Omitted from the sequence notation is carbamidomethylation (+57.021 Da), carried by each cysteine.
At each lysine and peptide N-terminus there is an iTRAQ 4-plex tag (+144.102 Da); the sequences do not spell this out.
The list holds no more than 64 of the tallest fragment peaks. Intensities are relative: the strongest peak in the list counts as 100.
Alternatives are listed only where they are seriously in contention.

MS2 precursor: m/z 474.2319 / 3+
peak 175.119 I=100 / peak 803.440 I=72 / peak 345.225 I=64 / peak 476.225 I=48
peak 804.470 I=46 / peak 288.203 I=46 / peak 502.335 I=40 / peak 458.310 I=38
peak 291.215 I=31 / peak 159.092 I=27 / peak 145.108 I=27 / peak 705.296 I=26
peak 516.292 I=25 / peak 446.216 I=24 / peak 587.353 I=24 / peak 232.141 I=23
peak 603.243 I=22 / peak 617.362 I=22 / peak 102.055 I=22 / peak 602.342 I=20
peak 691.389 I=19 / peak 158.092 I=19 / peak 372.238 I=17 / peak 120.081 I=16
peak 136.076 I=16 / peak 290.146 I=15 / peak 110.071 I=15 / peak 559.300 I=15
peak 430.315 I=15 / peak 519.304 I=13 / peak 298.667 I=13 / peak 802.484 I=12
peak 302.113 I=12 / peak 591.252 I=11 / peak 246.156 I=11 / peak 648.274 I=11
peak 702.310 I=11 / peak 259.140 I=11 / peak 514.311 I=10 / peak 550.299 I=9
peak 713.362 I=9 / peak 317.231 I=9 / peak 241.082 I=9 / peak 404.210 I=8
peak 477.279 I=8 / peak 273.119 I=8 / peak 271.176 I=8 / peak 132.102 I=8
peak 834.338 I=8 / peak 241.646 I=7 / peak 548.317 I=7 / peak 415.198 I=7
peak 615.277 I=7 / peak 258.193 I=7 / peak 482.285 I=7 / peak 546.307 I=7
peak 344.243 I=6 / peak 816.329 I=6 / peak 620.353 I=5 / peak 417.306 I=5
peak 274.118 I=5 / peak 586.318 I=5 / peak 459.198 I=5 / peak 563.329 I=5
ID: SLIEEGGDWDR, probability 0.99
Elemental formula: C58[13C]3H93N16[15N]O22
Bonds covered: 10 of 10
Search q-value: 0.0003
Species: Mus musculus
Measured neutral mass: 1419.674 Da
Stretches of unproven order: none
Peak identities:
102.055 Imm-E
145.108 cleaved tag
158.092 y1-17
159.092 Imm-W
175.119 y1
232.141 b1
273.119 y2-17
290.146 y2
317.231 a2
345.225 b2
430.315 a3
458.310 b3
459.198 y3-17
476.225 y3
587.353 b4
591.252 y4
648.274 y5
705.296 y6
816.329 y7-18
834.338 y7

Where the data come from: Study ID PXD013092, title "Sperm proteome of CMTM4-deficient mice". The sample analysed here came from Mus musculus. Sample conditions: material: sperm; itraq mix: Cmtm4 knockout and wild type. The proteins were cleaved with trypsin. Instrument: Q Exactive.